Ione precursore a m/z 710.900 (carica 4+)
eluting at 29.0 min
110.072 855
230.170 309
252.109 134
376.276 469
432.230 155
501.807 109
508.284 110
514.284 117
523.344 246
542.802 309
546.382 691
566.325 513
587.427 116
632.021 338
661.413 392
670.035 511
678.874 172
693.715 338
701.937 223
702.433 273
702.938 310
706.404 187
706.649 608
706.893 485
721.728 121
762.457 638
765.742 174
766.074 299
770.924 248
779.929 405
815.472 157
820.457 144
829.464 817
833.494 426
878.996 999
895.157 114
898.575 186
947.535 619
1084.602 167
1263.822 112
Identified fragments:
879.00	b13^2
110.07	immonium H
829.46	b12^2
546.38	y3
762.46	y5
947.54	y7
706.65	prec-NH3^4
566.33	b7^2
670.04	b15^3
706.89	prec-NH3^4 iso1
376.28	y1
833.49	y6
779.93	b11^2
661.41	y4
632.02	b14^3
693.72	b16^3
542.80	y8^2
230.17	intact tag
766.07	b18^3 iso1
770.92	b11-H2O^2
765.74	b18^3
1084.60	y8
432.23	b2
820.46	b12-H2O^2
252.11	int HN
501.81	b6^2
Match: (tmt)-SDGGVK(tmt)EPQTTVVHNATDGIK(tmt)
P(correct): 99%
Other candidates: none
Formula: C114[13C]12H209N30[15N]3O40
Cleavages seen: 12 of 20
Residues the ladder does not order: S1-D2, G3-K6, P8-T11, G19-I20

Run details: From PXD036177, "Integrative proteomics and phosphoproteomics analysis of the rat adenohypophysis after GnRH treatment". Organism(s): Rattus norvegicus. The sample: material: adenohypophysis; multiplexed conditions: negative control and GnRH (gonadorelin) treated. Proteins were subjected to digestion with trypsin. Setup: Q Exactive HF, HCD.